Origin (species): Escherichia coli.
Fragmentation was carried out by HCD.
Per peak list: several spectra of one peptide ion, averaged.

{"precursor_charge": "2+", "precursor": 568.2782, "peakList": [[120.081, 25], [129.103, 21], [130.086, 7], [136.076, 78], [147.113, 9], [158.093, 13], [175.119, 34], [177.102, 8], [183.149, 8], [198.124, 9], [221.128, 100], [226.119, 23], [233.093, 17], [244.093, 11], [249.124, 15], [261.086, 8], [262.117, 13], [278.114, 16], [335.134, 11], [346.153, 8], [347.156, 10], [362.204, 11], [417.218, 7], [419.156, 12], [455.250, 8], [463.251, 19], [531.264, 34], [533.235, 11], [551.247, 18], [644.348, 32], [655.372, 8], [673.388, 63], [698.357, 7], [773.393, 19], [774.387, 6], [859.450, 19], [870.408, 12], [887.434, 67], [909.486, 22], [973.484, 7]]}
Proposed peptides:
#1 TFNEINNQR 99%
Mods: none | Matched intensity: 47% | Backbone bonds with an ion: 6 of 8 | Protein: 6-phospho-beta-glucosidase BglA (bglA, Q46829) | Species: Escherichia coli | Residues whose order the peaks leave open: T1-F2, N7-Q8
Identified fragments:
120.08 → imm(F)
158.09 → y1-NH3
175.12 → y1
221.13 → a2
244.09 → int(NE)
249.12 → b2
262.12 → int(FN)
417.22 → y3
531.26 → y4
644.35 → y5
773.39 → y6
774.39 → y6 iso1
870.41 → y7-NH3
887.43 → y7